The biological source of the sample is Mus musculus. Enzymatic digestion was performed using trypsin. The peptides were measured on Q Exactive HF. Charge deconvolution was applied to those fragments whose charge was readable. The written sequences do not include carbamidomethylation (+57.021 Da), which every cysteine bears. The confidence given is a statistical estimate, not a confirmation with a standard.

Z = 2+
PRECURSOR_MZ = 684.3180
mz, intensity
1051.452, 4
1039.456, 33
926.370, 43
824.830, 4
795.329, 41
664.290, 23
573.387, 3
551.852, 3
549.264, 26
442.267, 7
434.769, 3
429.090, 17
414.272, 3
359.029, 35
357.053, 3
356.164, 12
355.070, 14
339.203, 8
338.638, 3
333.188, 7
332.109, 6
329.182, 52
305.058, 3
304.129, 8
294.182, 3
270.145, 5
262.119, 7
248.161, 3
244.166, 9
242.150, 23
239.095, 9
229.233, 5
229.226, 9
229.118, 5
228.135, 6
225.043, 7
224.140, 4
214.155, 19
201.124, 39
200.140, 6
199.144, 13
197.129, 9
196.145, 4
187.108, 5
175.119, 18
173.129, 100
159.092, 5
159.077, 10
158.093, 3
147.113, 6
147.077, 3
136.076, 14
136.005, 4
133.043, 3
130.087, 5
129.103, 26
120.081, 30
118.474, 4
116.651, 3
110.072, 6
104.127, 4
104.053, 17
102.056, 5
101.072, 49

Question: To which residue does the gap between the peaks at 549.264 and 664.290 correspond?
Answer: Delta = 115.026; match: aspartate (D) (residue mass 115.027).

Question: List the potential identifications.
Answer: {"SIQLMMDSETGR": "99%"}

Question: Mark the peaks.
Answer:
101.072: Q immonium
102.056: E immonium
104.053: M immonium
158.093: y1-NH3
159.077: int. TG
173.129: a2
175.119: y1
201.124: b2
214.155: int. IQ-CO
242.150: int. IQ
329.182: b3
332.109: int. DSE
333.188: y3
414.272: a4
442.267: b4
549.264: y5
664.290: y6
795.329: y7
926.370: y8
1039.456: y9

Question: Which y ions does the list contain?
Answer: y1, y3, y5, y6, y7, y8 and y9.

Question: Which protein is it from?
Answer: RNA-binding protein 39 (Rbm39, Q8VH51), residues 278 to 289.